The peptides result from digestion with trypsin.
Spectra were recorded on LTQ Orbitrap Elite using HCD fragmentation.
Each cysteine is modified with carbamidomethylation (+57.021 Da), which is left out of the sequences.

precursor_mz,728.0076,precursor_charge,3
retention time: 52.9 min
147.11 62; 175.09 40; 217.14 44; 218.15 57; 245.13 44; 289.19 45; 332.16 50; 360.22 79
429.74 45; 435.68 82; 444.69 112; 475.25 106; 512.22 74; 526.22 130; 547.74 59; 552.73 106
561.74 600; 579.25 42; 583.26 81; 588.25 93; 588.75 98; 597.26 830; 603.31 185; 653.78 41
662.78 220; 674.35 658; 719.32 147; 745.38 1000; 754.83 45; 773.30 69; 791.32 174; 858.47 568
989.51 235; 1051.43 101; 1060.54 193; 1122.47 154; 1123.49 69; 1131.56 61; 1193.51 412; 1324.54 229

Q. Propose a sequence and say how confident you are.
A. TDRDESSPYAAMLAAQDAAAK
Estimated probability: 99%

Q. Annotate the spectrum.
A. y1 = 147.11, y2 = 218.15, y3 = 289.19, y4 = 360.22, y5 = 475.25, y6 = 603.31, y7 = 674.35, y8 = 745.38, y9 = 858.47, y9(2+) = 429.74, y10 = 989.51, y11 = 1060.54, b7 = 791.32, b8(2+) = 444.69, b9 = 1051.43, b9(2+) = 526.22, b10 = 1122.47, b10(2+) = 561.74, b11 = 1193.51, b11(2+) = 597.26, b12 = 1324.54, b12(2+) = 662.78, b13(2+) = 719.32, b14(2+) = 754.83, b7-H2O = 773.30, b8-H2O(2+) = 435.68, b10-H2O(2+) = 552.73, b11-H2O(2+) = 588.25, int(ML-CO) = 217.14, int(ML) = 245.13, int(PYA) = 332.16, b11-H2O(2+) 13C = 588.75

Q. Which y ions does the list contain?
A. y1, y2, y3, y4, y5, y6, y7, y8, y9, y10 and y11.

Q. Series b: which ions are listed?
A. b7, b8, b9, b10, b11, b12, b13 and b14.

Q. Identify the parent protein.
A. Small ribosomal subunit protein uS11A (rps1401, P0CT56), residues 52 to 72.